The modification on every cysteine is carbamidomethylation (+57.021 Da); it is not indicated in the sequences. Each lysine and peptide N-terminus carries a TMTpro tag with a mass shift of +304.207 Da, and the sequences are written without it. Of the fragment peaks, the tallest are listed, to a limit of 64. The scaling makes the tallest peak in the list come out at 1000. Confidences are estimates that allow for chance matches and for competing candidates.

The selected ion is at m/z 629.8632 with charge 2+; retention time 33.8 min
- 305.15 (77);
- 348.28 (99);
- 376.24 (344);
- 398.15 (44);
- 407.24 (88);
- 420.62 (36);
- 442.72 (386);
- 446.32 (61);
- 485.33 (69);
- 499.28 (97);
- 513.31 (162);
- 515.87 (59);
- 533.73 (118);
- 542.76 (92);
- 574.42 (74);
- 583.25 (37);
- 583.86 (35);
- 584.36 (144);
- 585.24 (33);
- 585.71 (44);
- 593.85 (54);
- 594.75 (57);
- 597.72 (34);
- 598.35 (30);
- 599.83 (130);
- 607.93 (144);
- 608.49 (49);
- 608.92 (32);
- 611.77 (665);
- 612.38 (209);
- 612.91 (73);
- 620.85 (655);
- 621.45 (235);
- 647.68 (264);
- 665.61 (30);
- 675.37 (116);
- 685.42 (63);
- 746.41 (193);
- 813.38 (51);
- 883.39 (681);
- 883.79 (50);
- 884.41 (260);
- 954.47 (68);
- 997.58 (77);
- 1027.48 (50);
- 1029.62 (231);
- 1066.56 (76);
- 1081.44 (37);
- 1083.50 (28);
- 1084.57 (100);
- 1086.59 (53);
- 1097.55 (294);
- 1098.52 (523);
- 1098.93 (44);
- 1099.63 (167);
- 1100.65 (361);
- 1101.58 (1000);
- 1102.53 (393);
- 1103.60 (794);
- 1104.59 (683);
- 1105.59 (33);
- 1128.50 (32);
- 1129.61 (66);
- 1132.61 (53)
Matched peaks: 446.32: y4, 574.42: y5, 675.37: y6, 746.41: y7, 883.39: y8, 376.24: b1, 513.31: b2, 584.36: b3, 685.42: b4, 813.38: b5, 407.24: b5(2+), 997.58: b7, 499.28: b7(2+), 1084.57: b8, 542.76: b8(2+), 1066.56: b8-H2O, 348.28: a1, 485.33: a2, 442.72: y8(2+) or b6(2+), 620.85: prec-H2O(2+), 585.24: b3 13C
Proposed sequence: AHATQALSR (prob. 0.99)
Mods: only the fixed ones
Calculated mass: 1257.7114 Da
Precursor mass error: +0.3 ppm
Explained intensity: 32%
Cleavages seen: 7 of 8
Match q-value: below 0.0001
Protein: Aminopeptidase N (KY5_1178, A0A291Q3X4)

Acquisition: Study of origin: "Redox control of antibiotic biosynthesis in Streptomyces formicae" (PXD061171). organism=Streptomyces formicae. Proteins were subjected to digestion with trypsin. MS instrument: Orbitrap Eclipse | fragmentation: CID. Fragment masses are of low resolution, good to about 0.5 m/z.